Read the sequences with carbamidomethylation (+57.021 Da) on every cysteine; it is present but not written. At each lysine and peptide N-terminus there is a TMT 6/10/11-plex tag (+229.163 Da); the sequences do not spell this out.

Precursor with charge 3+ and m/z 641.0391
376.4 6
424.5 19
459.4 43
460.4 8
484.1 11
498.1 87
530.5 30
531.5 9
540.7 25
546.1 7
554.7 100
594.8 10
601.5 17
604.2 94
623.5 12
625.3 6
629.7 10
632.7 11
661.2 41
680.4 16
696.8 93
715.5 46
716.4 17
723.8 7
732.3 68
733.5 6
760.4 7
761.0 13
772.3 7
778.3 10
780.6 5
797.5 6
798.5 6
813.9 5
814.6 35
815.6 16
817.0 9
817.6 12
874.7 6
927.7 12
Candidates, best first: {"HLGPVNFLVNAAGINR": "99%"}
PTMs: only the fixed ones | Elemental formula: C84[13C]4H142N25[15N]O22 | Monoisotopic mass: 1920.0897 Da | Precursor error: +3.0 ppm | Intensity explained: 81% | Bonds covered: 9 of 15 | Species: Mus musculus
Peak identities:
424.5 → b6²⁺
459.4 → y4
460.4 → y4 isotope
498.1 → b7²⁺
530.5 → y5
531.5 → y5 isotope
554.7 → b8²⁺
594.8 → y11²⁺ or b9-H2O²⁺
601.5 → y6
604.2 → b9²⁺
661.2 → b10²⁺
696.8 → b11²⁺
715.5 → y7
716.4 → y7 isotope
732.3 → b12²⁺
778.3 → y15²⁺
797.5 → y8-NH3
814.6 → y8
815.6 → y8 isotope
817.0 → b14²⁺
927.7 → y9

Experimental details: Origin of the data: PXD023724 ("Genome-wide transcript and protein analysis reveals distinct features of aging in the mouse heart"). The material is from Mus musculus. Experimental condition: strain: Diversity Outbred; material: heart; mixed in run: 10 mice of ages 6, 12 and 18 months, both sexes. Proteolysis: trypsin. The instrument was Orbitrap Fusion, and the fragmentation method was CID. Low-resolution MS/MS; allow 0.5 m/z on fragment masses.